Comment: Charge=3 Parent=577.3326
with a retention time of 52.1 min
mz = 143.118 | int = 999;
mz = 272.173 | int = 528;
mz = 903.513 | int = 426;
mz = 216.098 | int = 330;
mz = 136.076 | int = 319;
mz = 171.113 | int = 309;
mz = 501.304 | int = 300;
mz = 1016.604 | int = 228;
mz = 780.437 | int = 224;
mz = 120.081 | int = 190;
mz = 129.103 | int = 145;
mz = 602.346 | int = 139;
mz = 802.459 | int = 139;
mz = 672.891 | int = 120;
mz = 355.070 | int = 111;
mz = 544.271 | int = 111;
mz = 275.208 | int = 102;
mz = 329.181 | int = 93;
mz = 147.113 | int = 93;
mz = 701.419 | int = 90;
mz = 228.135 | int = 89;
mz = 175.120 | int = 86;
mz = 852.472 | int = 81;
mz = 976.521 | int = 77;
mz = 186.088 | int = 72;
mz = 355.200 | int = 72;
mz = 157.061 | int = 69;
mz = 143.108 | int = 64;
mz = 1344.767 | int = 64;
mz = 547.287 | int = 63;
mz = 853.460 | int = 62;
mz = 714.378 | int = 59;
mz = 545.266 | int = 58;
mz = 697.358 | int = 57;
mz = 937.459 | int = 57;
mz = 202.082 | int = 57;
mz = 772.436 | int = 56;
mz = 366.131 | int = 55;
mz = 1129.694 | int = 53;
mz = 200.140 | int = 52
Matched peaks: 147.113 is y1; 275.208 is y2; 501.304 is y4; 602.346 is y5; 701.419 is y6; 802.459 is y7; 903.513 is y8; 1016.604 is y9; 1129.694 is y10; 1344.767 is y12; 672.891 is y12^2; 780.437 is y14^2; 171.113 is b2; 714.378 is b7; 129.103 is y1-H2O; 697.358 is b7-NH3; 143.118 is a2; 200.140 is internal NL-CO; 216.098 is internal SQ; 228.135 is internal NL; 329.181 is internal ISQ; 355.200 is internal PEK
Possible peptides: {"GISQTNLITTVTPEKK": "99%"}
Modified residues: none; Molecular formula: C75H132N20O26; Calculated monoisotopic mass: 1728.9622 Da; Precursor error: +8.0 ppm; Share of listed intensity explained: 66%; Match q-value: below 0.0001; Neutral mass: 1728.976 Da; Residues whose order the peaks leave open: G1-I2, S3-Q4, T5-N6, P13-E14

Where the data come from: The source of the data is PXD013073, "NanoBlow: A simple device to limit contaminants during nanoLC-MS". Taxon: Mus musculus. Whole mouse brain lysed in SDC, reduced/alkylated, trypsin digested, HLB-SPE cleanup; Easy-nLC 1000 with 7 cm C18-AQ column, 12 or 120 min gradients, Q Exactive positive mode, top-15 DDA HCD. The digestion used trypsin. Acquired on Q Exactive with HCD.